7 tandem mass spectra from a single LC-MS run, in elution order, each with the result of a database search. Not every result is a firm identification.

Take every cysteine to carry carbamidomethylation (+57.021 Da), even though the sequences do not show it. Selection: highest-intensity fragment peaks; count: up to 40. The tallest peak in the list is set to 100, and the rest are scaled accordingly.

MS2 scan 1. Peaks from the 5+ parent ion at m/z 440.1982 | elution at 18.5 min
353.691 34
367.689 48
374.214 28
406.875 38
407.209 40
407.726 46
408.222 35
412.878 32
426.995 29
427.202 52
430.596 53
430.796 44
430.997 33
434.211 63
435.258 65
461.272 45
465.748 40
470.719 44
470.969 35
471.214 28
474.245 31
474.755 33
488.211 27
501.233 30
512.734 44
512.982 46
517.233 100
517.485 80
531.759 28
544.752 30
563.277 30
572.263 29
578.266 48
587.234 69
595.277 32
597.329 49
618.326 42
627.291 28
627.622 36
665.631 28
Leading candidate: MADFHKEEM[Oxidation]DDQDKDKAK (70%); alternatively M[Oxidation]ADFHKEEMDDQDKDKAK (15%)
Fragment ions (best match):
mz,ion
407.726,y7-H2O++
408.222,y7-NH3++
461.272,y4+
474.245,y8++
531.759,y9++
578.266,y14+++
627.291,y15+++
627.622,y15+++ M+1
665.631,y16+++

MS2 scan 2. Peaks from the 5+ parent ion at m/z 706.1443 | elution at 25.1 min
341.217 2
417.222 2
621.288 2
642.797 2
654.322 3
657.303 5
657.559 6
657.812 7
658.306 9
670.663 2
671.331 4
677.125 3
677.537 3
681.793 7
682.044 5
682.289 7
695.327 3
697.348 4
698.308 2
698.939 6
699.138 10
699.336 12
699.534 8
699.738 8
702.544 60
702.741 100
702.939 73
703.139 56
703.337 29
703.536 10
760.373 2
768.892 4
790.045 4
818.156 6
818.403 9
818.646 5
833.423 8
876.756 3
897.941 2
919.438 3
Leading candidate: EQSKQAVEMKNDKSEEEQSSSSVKKDETNVK (60%)
Fragment ions:
mz,ion
417.222,y7++
621.288,b16+++
654.322,b6-H2O+
702.544,p-H2O^5
702.741,p-NH3^5
702.939,p-NH3^5 M+1
703.139,p-NH3^5 M+2
703.337,p-NH3^5 M+3
760.373,y14-NH3++
768.892,y14++
790.045,y21+++
833.423,y7+
897.941,y16++
919.438,y24+++

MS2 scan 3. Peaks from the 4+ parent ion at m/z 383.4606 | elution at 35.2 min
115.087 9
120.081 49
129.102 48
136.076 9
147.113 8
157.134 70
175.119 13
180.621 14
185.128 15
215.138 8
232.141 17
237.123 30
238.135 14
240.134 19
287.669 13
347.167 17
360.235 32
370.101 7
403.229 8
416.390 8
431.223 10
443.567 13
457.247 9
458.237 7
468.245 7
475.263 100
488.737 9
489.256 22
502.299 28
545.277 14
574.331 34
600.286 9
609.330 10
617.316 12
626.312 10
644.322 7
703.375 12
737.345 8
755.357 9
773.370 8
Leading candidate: ALEKLDGTEVN[Deamidated]GRK (99%)
Error: +5.4 ppm
Explained intensity: 55%
Residues whose order the peaks leave open: A1-L2, G7-T8, G12-R13
Fragment ions:
mz,ion
129.102,y1-H2O+
147.113,y1+
157.134,a2+
180.621,y3++
185.128,b2+
238.135,y4++
287.669,y5++
360.235,y3+
431.223,y8++
458.237,y4-NH3+
475.263,y4+
488.737,y9++
545.277,y10++
574.331,y5+
609.330,y11++
703.375,y6+

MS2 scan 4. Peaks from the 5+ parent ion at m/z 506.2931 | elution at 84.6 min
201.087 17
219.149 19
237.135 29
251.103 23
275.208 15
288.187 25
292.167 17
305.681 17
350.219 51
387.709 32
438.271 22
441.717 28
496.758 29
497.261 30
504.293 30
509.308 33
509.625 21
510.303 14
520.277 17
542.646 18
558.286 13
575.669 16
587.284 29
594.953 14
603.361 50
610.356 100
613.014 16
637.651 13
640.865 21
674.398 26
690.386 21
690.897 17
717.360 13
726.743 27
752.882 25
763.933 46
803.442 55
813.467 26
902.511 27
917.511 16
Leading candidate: LVHPGVAEVVFVKKDDAITAYKK (99%)
Error: +3.2 ppm
Explained intensity: 63%
Residues whose order the peaks leave open: L1-H3, P4-G5, F11-V12, K13-I18
Fragment ions:
mz,ion
201.087,int AE
237.135,int VH
275.208,y2+
292.167,int YK
305.681,y5++
350.219,b3+
438.271,y3+
504.293,b5+
509.308,y4+
509.625,y13+++
542.646,y14+++
575.669,y15+++
603.361,b6+
610.356,y5+
640.865,y11++
674.398,b7+
726.743,y20+++
763.933,y13++
803.442,b8+
813.467,y14++
902.511,b9+

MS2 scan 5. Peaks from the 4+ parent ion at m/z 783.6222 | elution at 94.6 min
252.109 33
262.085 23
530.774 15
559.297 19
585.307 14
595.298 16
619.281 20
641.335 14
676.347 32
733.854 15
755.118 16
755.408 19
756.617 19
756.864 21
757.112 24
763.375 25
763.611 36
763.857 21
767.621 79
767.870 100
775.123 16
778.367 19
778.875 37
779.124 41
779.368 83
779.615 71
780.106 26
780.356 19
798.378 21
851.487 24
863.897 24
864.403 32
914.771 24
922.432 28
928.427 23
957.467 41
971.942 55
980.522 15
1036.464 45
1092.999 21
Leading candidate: NM[Oxidation]KDAKDKLESEMEDAYHEHQANLLR (99%)
Error: +4.8 ppm
Explained intensity: 69%
Residues whose order the peaks leave open: N1-M2, D4-K8, A16-Y17, H20-R26
Fragment ions:
mz,ion
262.085,b2+
530.774,b9++
559.297,y9++
595.298,b10++
619.281,y15+++
676.347,y11++
733.854,y12++
767.621,p-CH4SO++++
767.870,p-CH4SO++++ M+1
779.124,p-H2O++++
779.368,p-NH3++++
779.615,p-NH3++++ M+1
798.378,y13++
851.487,y7+
863.897,y14++
864.403,y14++ M+1
914.771,y23+++
928.427,y15++
957.467,y24+++
971.942,y16++
980.522,y8+
1036.464,y17++
1092.999,y18++

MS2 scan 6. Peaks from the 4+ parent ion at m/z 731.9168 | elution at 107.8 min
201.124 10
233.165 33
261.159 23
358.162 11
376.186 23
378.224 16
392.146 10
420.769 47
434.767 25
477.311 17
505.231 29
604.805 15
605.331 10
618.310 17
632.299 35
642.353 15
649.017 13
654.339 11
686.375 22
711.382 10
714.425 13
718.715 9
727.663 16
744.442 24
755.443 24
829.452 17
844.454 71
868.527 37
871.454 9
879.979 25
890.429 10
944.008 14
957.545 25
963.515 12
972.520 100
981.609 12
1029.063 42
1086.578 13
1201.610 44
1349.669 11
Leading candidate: RKEIDLLLGQTDDTRYHVLVNLGKK (90%)
Error: +4.7 ppm
Explained intensity: 45%
Residues whose order the peaks leave open: R1-D5, T14-V18, L19-K25
Fragment ions:
mz,ion
358.162,int EID
378.224,b6++
434.767,b7++
642.353,b5+
686.375,y18+++
714.425,y12++
718.715,b18+++
727.663,p-NH3++++
755.443,b6+
829.452,y14++
868.527,b7+
879.979,y15++
944.008,y16++
963.515,y17-H2O++
972.520,y17++
981.609,b8+
1029.063,y18++

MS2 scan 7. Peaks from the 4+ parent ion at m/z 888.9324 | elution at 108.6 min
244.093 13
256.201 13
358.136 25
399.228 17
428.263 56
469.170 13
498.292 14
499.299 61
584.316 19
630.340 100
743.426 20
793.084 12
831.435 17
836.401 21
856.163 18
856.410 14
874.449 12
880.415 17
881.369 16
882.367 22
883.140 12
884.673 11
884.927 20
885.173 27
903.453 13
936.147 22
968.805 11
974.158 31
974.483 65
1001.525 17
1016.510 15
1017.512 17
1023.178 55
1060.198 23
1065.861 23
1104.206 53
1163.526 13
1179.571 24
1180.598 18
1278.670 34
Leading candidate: GGQDQFNWEDVKTDKQRENYLGNSLMAPVGR (90%)
Error: +4.3 ppm
Explained intensity: 54%
Residues whose order the peaks leave open: G1-Q3, W8-L21, G22-S24, P28-R31
Fragment ions:
mz,ion
244.093,int QD
358.136,b4+
428.263,y4+
469.170,b5-NH3+
499.299,y5+
630.340,y6+
743.426,y7+
884.673,p-NH3++++
884.927,p-NH3++++ M+1
885.173,p-NH3++++ M+2
936.147,y24+++
974.158,y25+++
1001.525,y10+
1023.178,y26+++
1065.861,y27+++
1104.206,y28+++

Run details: The sample was taken from Homo sapiens. Sample details: strain: HEK293T; material: cells. Peptides were produced with trypsin as the protease. Fragmentation was carried out by HCD.